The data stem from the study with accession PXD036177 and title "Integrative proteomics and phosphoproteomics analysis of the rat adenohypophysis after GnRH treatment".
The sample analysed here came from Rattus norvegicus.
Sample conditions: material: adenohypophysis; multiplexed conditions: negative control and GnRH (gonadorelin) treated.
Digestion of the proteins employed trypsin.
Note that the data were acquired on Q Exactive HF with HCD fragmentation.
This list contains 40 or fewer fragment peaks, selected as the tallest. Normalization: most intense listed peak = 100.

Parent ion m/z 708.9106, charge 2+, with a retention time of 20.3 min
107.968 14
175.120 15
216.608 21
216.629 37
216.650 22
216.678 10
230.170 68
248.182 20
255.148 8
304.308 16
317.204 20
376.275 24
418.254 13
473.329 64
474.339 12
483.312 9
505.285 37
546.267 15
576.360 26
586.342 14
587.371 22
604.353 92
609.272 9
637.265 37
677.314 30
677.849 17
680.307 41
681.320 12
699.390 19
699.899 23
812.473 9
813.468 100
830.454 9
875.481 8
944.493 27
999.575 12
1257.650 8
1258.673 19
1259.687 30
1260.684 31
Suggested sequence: [+229.1629]-STSVPENPK[+229.1629] 0.99
Modified residues: a TMT 6/10/11-plex tag on the N-terminus and a TMT 6/10/11-plex tag on K9
Intensity explained: 56%
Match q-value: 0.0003
Neutral mass: 1415.807 Da
Annotation: 813.468 [y5] | 604.353 [b4] | 230.170 [whole tag] | 473.329 [y2] | 505.285 [b3] | 944.493 [b7] | 576.360 [a4] | 376.275 [y1] | 699.899 [precursor-H2O²⁺] | 587.371 [y3] | 317.204 [b1] | 699.390 [y4-NH3] | 586.342 [b4-H2O] | 418.254 [b2] | 999.575 [y7] | 830.454 [b6]